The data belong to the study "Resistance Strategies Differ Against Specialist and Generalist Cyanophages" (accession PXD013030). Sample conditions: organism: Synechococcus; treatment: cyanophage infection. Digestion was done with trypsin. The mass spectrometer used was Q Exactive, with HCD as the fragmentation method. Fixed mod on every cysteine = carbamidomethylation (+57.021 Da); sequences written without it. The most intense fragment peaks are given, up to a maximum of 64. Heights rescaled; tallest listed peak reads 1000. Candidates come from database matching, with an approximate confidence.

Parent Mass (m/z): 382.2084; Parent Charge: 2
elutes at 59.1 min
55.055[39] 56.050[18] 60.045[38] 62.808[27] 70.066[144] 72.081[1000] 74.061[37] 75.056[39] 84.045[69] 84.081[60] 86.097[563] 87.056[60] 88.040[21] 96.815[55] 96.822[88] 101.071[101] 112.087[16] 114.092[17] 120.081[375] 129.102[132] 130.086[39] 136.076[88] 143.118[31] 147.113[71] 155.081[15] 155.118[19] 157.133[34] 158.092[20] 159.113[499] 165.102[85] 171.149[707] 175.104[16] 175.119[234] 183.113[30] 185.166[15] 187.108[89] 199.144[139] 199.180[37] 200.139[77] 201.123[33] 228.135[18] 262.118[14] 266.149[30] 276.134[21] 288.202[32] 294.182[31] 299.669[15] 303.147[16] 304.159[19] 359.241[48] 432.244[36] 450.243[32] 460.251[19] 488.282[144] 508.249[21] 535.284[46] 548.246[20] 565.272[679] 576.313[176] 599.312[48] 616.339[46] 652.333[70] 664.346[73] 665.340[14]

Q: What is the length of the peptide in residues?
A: Number of residues: 7.

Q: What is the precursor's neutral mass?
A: 762.402 Da, the result of (m/z minus 1.00728) times 2.

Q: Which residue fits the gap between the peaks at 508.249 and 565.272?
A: The peaks are 57.023 apart, matching glycine (G) with residue mass 57.021.

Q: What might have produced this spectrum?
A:
1) VVGGFER - 0.95

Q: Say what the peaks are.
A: 72.081 -> imm V; 84.045 -> imm E-H2O; 112.087 -> imm R-NH3; 120.081 -> imm F; 158.092 -> y1-NH3; 171.149 -> a2; 175.119 -> y1; 199.144 -> b2; 262.118 -> internal GGF; 304.159 -> y2; 460.251 -> b5; 508.249 -> y4; 548.246 -> y5-NH3; 565.272 -> y5; 664.346 -> y6

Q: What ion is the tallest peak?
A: m/z 72.081 is due to imm V, that is, the immonium ion of valine.

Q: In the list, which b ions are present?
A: b2 and b5.